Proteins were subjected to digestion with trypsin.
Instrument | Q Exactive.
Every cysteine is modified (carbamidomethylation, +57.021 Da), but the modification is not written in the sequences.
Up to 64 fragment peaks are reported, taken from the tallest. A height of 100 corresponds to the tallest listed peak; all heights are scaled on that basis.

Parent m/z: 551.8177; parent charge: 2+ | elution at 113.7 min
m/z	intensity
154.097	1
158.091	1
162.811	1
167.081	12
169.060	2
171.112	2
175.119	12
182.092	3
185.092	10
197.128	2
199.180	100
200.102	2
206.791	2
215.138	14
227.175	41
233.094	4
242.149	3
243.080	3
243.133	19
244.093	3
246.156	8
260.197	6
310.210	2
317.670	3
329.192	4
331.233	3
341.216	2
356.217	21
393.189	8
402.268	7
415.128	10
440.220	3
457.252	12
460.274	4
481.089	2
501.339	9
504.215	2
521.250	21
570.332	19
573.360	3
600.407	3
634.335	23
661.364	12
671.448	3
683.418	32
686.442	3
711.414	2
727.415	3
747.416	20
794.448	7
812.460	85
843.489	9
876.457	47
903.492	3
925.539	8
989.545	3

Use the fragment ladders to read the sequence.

The precursor has m/z 551.8177 and charge 2+, which gives a neutral mass of 1101.621 Da.

y ions in order from the C-terminus, measured from water plus a proton (19.018):
y1 175.119: +156.101 = R
y2 246.156: +71.037 = A
y3 393.189: +147.033 = M(+15.99)
y4 521.250: +128.061 = Q
y5 634.335: +113.085 = L/I
y6 747.416: +113.081 = L/I
y7 876.457: +129.041 = E
y8 989.545: +113.088 = L/I
Gap between the last y ion and the whole peptide (MH+): 113.08 = L/I

Reading the b ions from the N-terminus, with a proton (1.007) as the start:
b2 227.175: +226.168 = possibly L/I + L/I
b3 356.217: +129.042 = E

The matched peptide is IIELLQM[Oxidation]AR, calculated mass 1101.622 Da. Caveat: nothing in these steps tells L from I.

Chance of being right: 99%
Annotated peaks: {"y(1)-17": 158.091, "y(1)": 175.119, "a(2)": 199.180, "int IE-28": 215.138, "b(2)": 227.175, "int LQ": 242.149, "int IE": 243.133, "y(2)": 246.156, "y(5)^2": 317.670, "y(3)-64": 329.192, "b(3)": 356.217, "y(3)": 393.189, "y(4)-64": 457.252, "y(4)": 521.250, "y(5)-64": 570.332, "y(5)": 634.335, "y(6)-64": 683.418, "y(6)": 747.416, "y(7)-64": 812.460, "y(7)": 876.457, "y(8)-64": 925.539, "y(8)": 989.545}